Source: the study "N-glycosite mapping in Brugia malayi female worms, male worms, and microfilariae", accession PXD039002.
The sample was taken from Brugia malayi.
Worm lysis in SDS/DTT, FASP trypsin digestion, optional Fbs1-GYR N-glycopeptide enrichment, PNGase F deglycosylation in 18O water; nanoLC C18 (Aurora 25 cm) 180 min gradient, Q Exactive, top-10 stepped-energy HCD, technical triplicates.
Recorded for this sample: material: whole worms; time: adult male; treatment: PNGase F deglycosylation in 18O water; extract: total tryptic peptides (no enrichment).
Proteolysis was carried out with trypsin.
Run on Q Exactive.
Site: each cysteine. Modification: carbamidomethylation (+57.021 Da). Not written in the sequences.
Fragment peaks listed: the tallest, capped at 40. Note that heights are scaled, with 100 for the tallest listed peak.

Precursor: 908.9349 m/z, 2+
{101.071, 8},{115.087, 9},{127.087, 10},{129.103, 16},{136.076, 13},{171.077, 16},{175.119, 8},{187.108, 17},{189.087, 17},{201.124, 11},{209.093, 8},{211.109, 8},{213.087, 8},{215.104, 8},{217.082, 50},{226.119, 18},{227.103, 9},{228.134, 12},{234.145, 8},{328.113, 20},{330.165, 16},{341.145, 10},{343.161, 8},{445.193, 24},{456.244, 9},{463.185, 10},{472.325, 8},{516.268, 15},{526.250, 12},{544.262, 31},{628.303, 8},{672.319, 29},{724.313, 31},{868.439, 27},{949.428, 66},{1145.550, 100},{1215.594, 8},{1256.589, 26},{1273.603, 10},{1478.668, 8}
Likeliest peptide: SELDVQPVPQPDDYSK, 0.99
Calculated mass: 1815.8527 Da; Cleavages seen: 8 of 15; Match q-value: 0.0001; From protein: Bm9329 (Bm9329, A0A4E9FH70); Observed mass: 1815.855 Da; Stretches of unproven order: S1-E2, P7-V8, P9-Q10, P11-Y14, S15-K16
Peak labels: 101.07 (immonium Q) | 129.10 (y1-H2O) | 136.08 (immonium Y) | 187.11 (DV-CO internal) | 189.09 (a2) | 213.09 (PD internal) | 215.10 (DV internal) | 217.08 (b2) | 226.12 (QP internal) | 228.13 (VQ internal) | 234.15 (y2) | 328.11 (PDD internal) | 330.17 (b3) | 341.15 (QPD internal) | 343.16 (DVQ internal) | 445.19 (b4) | 456.24 (LDVQ internal) | 516.27 (a5) | 526.25 (b5-H2O) | 544.26 (b5) | 628.30 (y11-H2O^2) | 672.32 (b6) | 724.31 (y6) | 868.44 (b8) | 949.43 (y8) | 1145.55 (y10) | 1256.59 (y11-NH3) | 1273.60 (y11)